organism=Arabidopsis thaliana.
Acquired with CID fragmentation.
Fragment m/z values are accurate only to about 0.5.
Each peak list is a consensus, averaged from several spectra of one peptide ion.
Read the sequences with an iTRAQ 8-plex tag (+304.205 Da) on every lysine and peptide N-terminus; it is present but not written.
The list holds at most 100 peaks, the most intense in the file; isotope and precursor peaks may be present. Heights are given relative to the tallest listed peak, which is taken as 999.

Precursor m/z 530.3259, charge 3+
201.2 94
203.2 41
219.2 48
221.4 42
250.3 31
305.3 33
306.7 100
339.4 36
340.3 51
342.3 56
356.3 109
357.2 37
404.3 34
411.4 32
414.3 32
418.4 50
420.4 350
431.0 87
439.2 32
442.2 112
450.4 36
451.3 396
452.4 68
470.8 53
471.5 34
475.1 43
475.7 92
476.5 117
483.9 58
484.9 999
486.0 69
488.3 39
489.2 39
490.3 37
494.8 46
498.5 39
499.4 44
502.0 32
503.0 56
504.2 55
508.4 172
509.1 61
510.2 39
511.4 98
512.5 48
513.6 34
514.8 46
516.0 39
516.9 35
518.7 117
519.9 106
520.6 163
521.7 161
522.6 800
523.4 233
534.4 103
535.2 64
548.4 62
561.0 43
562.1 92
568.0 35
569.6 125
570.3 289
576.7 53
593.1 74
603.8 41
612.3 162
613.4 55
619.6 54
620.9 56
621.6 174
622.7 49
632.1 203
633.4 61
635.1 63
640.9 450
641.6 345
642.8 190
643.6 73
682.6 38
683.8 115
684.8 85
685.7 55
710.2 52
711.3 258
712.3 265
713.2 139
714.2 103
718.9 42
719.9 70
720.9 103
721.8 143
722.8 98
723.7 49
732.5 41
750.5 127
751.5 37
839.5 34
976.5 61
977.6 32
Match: HGLVQEVAK (99%)
Modified residues: only the fixed ones; Elemental formula: C57[13C]14H121N19[15N]2O19; Monoisotopic mass: 1587.9558 Da; Matched intensity: 43%; Source protein: Delta-aminolevulinic acid dehydratase 1, chloroplastic (HEMB1, Q9SFH9); Protein positions: 159-167; Organism: Arabidopsis thaliana; Order not shown by the fragments: none
Fragment annotation:
mz,ion
306.7,b3++
356.3,b4++
414.3,a1
420.4,b5++
442.2,b1
451.3,y1
452.4,y1 isotope
475.7,b6-H2O++
484.9,b6++
499.4,b2
522.6,y2
523.4,y2 isotope
534.4,b7++
570.3,b8++
612.3,b3
613.4,b3 isotope
621.6,y3
622.7,y3 isotope
711.3,b4
750.5,y4
751.5,y4 isotope
839.5,b5